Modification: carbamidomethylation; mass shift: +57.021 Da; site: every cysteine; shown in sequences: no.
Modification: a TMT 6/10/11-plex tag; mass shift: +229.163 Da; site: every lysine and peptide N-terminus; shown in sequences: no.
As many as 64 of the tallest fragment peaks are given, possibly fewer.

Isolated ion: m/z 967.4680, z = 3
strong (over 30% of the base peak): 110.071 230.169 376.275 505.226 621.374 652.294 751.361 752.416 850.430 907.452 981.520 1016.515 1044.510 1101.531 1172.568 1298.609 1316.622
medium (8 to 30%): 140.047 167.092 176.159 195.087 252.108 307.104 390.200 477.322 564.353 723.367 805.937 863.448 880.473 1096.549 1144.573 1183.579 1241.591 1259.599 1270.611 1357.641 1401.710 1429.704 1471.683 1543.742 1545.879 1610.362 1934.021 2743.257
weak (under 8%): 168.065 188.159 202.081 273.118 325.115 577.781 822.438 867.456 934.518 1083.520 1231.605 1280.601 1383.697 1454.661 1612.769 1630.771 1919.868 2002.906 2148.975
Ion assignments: 376.28 -> y_1+ +K, 477.32 -> y_2+ +T, 564.35 -> y_3+ +S, 621.37 -> y_4+ +G, 752.42 -> y_5+ +M, 880.47 -> y_6+ +Q, 981.52 -> y_7+ +T, 1096.55 -> y_8+ +D, 1183.58 -> y_9+ +S, 1270.61 -> y_10+ +S, 1357.64 -> y_11+ +S, 1471.68 -> y_12+ +N, 390.20 -> b_1+ +C, 505.23 -> b_2+ +D, 652.29 -> b_3+ +F, 751.36 -> b_4+ +V, 850.43 -> b_5+ +V, 907.45 -> b_6+ +G, 1044.51 -> b_7+ +H, 1101.53 -> b_8+ +G, 1172.57 -> b_9+ +A, 1259.60 -> b_10+ +S, 1316.62 -> b_11+ +G, 1429.70 -> b_12+ +I, 1543.74 -> b_13+ +N, 1630.77 -> b_14+ +S, 1919.87 -> b_17+ +SSD, 2148.98 -> b_19+ +TQ, 863.45 -> y_6-NH3+, 1454.66 -> y_12-NH3+, 1083.52 -> b_8-H2O+, 577.78 -> b_9-H2O++, 1241.59 -> b_10-H2O+, 1298.61 -> b_11-H2O+, 1612.77 -> b_14-H2O+, 2002.91 -> b_18-H2O+, 723.37 -> a_4+, 822.44 -> a_5+, 1016.52 -> a_7+, 1144.57 -> a_9+, 1231.61 -> a_10+, 1401.71 -> a_12+, 167.09 -> int. GH-CO, 195.09 -> int. GH, 202.08 -> int. NS, 252.11 -> int. GHG, 273.12 -> int. GASG, 110.07 -> immonium H, 230.17 -> whole tag
Candidate sequences:
* CDFVVGHGASGINSSSDTQMGSTK, 0.99
Modifications: only the fixed ones | Chemical formula: C114[13C]8H196N32[15N]2O43S2 | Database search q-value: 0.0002 | Protein match: Dicer 1 (U3MHS9)

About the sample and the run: The sample is from Nematostella vectensis. Recorded for this sample: material: decellularized mesoglea (extracellular matrix). Proteolytic enzyme: trypsin. The measurements were made on Q Exactive.